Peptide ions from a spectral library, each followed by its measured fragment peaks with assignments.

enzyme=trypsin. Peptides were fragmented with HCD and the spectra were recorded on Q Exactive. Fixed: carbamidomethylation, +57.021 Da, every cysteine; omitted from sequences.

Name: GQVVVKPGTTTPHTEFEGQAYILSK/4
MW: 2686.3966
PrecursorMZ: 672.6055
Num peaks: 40
129.066 15
129.103 75 y1-H2O
136.076 16 imm. Y
141.066 9
147.113 9 y1
152.034 13
169.061 48 b2-NH3
171.149 16 int(VV-CO)
173.128 9
186.088 100 b2
199.144 20 int(VV)
228.171 26 int(VK)
234.145 20 y2
240.135 8
285.156 24 b3
347.229 25 y3
460.313 15 y4
560.278 9
623.374 19 y5
652.370 8
692.323 8
693.343 9
694.415 27 y6
735.711 11 y20+++
802.091 12
810.409 11 y14++
829.112 11
834.781 20 y23+++
835.115 33 y23+++ iso1
879.496 17 y8
905.469 9
994.965 13
1008.531 13 y9
1030.012 16 y19-H2O++
1039.018 96 y19++
1103.063 9 y20++
1103.550 9
1155.612 12 y10
1385.685 11 y12
1619.818 11 y14
Confidence: high

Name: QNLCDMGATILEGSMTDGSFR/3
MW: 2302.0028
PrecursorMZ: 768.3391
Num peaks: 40
120.081 6 imm. F
130.066 8
136.076 6
159.092 15
175.120 9 y1
187.109 9
188.071 11
205.098 9
212.104 7
215.140 10 int(TI)
243.135 13 int(LE)
262.120 12
300.157 6 int(LEG)
339.168 6 b3-NH3
409.221 6 y3
466.243 54 y4
487.200 23
543.741 16
581.270 18 y5
614.223 12 b5-NH3
682.318 49 y6
745.265 9 b6-NH3
762.291 9 b6
813.360 24 y7
873.328 9 b8-NH3
890.346 10 b8
900.390 25 y8
939.404 10 y9-H2O
955.383 9
956.371 12
957.413 100 y9
973.391 42 b9-H2O
975.376 10
991.397 19 b9
1068.442 20 y10-H2O
1086.460 67 y10
1104.478 9 b10
1169.564 12
1181.520 7 y11-H2O
1199.544 34 y11
Confidence: high

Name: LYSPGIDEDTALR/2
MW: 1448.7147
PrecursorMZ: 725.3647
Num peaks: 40
120.081 4
130.065 4
136.076 43 imm. Y
155.082 8 int(PG)
157.097 5
159.091 7
173.129 16
175.119 11 y1
224.103 4 int(SPG-H2O)
235.143 4
242.113 9 int(SPG)
249.160 43 a2
251.103 8 int(YS)
263.139 4
273.120 8
277.155 27 b2
327.202 8
364.188 12 b3
383.193 9 int(PGID)
460.288 21 y4
543.775 100 y10++
560.274 10
575.315 10 y5
578.287 10 y11-H2O++
587.292 33 y11++
659.353 4
661.352 9
704.358 25 y6
816.894 4
819.385 59 y7
845.473 10
851.380 5
932.468 25 y8
989.490 51 y9
1086.541 76 y10
1132.498 5
1141.505 4
1142.497 4
1173.579 33 y11
1174.555 13
Confidence: high